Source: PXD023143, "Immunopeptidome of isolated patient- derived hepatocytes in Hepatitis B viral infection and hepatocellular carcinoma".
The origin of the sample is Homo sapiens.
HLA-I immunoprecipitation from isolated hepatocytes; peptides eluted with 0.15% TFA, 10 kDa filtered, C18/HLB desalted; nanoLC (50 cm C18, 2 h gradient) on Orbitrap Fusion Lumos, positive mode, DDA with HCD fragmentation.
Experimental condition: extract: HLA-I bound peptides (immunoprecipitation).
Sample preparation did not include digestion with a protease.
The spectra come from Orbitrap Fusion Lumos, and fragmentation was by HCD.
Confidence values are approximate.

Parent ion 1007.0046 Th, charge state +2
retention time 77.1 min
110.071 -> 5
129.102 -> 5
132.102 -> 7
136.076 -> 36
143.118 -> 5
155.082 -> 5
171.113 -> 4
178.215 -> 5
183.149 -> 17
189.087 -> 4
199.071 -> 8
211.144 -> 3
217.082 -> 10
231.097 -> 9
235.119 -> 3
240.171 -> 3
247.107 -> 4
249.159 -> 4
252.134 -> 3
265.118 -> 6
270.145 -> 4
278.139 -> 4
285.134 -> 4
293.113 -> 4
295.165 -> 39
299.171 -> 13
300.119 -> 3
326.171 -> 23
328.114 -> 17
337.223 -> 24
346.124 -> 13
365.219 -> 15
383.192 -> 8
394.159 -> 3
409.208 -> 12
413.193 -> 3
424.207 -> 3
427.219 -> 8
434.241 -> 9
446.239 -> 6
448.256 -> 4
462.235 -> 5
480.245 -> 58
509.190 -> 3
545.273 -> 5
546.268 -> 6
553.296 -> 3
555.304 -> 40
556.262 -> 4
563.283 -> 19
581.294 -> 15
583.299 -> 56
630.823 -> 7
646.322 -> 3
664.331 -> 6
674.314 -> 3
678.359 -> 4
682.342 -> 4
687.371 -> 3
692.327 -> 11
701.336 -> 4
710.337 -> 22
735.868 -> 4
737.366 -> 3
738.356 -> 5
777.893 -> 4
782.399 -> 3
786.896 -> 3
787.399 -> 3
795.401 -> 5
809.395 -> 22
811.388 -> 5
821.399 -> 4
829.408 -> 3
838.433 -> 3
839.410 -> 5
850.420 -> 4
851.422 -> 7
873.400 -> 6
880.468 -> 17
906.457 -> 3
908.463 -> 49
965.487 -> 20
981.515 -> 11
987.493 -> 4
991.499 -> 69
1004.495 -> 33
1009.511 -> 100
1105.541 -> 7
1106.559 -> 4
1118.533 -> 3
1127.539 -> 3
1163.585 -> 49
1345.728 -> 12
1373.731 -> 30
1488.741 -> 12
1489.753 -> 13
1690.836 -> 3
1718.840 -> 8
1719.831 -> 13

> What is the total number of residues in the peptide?
The peptide has 18 residues.

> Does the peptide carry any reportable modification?
No modifications to list.

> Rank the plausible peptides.
AVQFHPEVTPGPIDTEYL, 99%

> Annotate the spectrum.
{"110.071": "Imm-H", "132.102": "y1", "136.076": "Imm-Y", "143.118": "a2", "155.082": "int PG", "171.113": "b2", "183.149": "int PI-CO", "189.087": "int DT-CO", "199.071": "int DT-H2O", "211.144": "int PI", "217.082": "int DT", "231.097": "int TE", "235.119": "int HP", "252.134": "int PGP", "265.118": "int EY-CO", "285.134": "int FH", "293.113": "int EY", "295.165": "y2", "299.171": "b3", "326.171": "int PEV", "328.114": "int DTE-H2O", "346.124": "int DTE", "365.219": "int PGPI", "383.192": "int GPID", "394.159": "int TEY", "413.193": "int QFH", "424.207": "y3", "427.219": "int PEVT", "446.239": "b4", "480.245": "int PGPID", "509.190": "int DTEY", "545.273": "b10-NH3++", "555.304": "a5", "556.262": "int PIDTE", "581.294": "int PEVTPG", "583.299": "b5", "630.823": "b12++", "678.359": "b13-H2O++", "687.371": "b13++", "735.868": "b14-H2O++", "795.401": "b15++", "809.395": "b7", "850.420": "y7", "880.468": "a8", "908.463": "b8", "981.515": "a9", "991.499": "b9-H2O", "1004.495": "y9", "1009.511": "b9", "1105.541": "y10", "1106.559": "b10", "1163.585": "b11", "1345.728": "a13", "1373.731": "b13", "1488.741": "b14", "1489.753": "b14 13C", "1690.836": "a16", "1718.840": "b16", "1719.831": "b16 13C"}

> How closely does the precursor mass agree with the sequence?
Theory gives m/z 1007.0018; the error is then +2.8 ppm.

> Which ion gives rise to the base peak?
For m/z 1009.511, the assignment is b9: the first 9 residues (AVQFHPEVT), charge 1+.

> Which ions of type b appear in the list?
b2, b3, b4, b5, b7, b8, b9, b10, b11, b12, b13, b14, b15 and b16.